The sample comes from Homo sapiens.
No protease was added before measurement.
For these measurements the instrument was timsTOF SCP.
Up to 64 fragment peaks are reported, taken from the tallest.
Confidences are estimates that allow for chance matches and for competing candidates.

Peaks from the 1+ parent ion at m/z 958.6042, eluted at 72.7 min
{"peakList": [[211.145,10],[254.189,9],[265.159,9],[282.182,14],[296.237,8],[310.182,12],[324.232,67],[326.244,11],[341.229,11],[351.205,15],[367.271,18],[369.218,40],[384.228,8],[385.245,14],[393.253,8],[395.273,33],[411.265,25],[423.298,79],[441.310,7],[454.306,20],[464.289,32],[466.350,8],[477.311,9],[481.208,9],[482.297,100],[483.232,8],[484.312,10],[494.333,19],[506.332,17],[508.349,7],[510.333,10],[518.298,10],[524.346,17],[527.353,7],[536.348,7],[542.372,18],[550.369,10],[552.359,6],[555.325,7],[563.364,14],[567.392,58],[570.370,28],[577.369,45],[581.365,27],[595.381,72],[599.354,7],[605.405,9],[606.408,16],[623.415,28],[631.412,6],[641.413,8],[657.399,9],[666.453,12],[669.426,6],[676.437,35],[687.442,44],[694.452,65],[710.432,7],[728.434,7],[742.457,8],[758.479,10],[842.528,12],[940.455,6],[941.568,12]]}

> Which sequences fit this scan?
SLAPIIVFV [0.99]

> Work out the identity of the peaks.
* 482.297 = b5
* 423.298 = int. PIIV
* 595.381 = b6
* 324.232 = int. PII
* 694.452 = b7
* 567.392 = a6
* 577.369 = b6-H2O
* 687.442 = y6
* 369.218 = b4
* 676.437 = b7-H2O
* 464.289 = b5-H2O
* 570.370 = int. PIIVF
* 454.306 = a5
* 351.205 = b4-H2O
* 282.182 = int. LAP
* 666.453 = a7
* 941.568 = precursor-NH3
* 326.244 = int. IIV
* 758.479 = y7
* 265.159 = y2
* 477.311 = y4

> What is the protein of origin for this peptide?
Voltage-dependent L-type calcium channel subunit beta-3 (CACNB3, P54284), residues 284 to 292.

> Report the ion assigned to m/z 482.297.
The peak at m/z 482.297 belongs to b5, i.e. the first 5 residues (SLAPI), charge 1+.

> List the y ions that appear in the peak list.
y2, y4, y6 and y7.